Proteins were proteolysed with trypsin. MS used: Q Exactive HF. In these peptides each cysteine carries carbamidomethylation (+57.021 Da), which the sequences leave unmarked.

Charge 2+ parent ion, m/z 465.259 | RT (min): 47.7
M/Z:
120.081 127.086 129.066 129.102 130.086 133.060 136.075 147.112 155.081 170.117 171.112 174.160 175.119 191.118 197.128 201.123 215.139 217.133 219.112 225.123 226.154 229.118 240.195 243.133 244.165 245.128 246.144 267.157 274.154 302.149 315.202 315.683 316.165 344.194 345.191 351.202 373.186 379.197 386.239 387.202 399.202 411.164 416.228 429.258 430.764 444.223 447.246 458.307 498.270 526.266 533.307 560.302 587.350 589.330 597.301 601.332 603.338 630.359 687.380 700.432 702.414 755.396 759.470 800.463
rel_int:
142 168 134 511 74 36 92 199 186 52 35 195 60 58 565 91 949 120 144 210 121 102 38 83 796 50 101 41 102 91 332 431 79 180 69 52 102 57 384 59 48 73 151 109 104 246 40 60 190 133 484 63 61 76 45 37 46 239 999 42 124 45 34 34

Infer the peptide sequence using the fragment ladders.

For precursor m/z 465.259 and charge 2+: neutral mass 928.503 Da.

y-ion series, C-terminus onward, starting at 19.018 (water plus a proton):
y1 147.112: +128.094 = K
y2 244.165: +97.053 = P
y3 315.202: +71.037 = A
y4 386.239: +71.037 = A
y5 533.307: +147.068 = F
y6 630.359: +97.052 = P
y7 687.380: +57.021 = G
y8 800.463: +113.083 = L/I
MH+ minus the last y ion: 129.05 = E

Result: EIGPFAAPK, 928.502 Da (calculated). Caveat: nothing in these steps tells L from I.

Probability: 99%
Assignments: 687.380 [y7] | 215.139 [a2] | 244.165 [y2] | 129.102 [y1-H2O] | 533.307 [y5] | 315.683 [y6++] | 386.239 [y4] | 315.202 [y3] | 630.359 [y6] | 225.123 [b2-H2O] | 147.112 [y1] | 155.081 [int GP] | 344.194 [y7++] | 127.086 [int GP-CO] | 219.112 [int FA] | 120.081 [Imm-F] | 526.266 [b5-H2O] | 226.154 [y2-H2O] | 217.133 [int PF-CO] | 373.186 [int GPFA] | 302.149 [int GPF] | 243.133 [b2] | 316.165 [int PFA] | 130.086 [y1-NH3] | 387.202 [int PFAA] | 191.118 [int FA-CO] | 379.197 [b4-H2O] | 245.128 [int PF] | 597.301 [b6-H2O] | 267.157 [y5++] | 171.112 [int IG] | 800.463 [y8]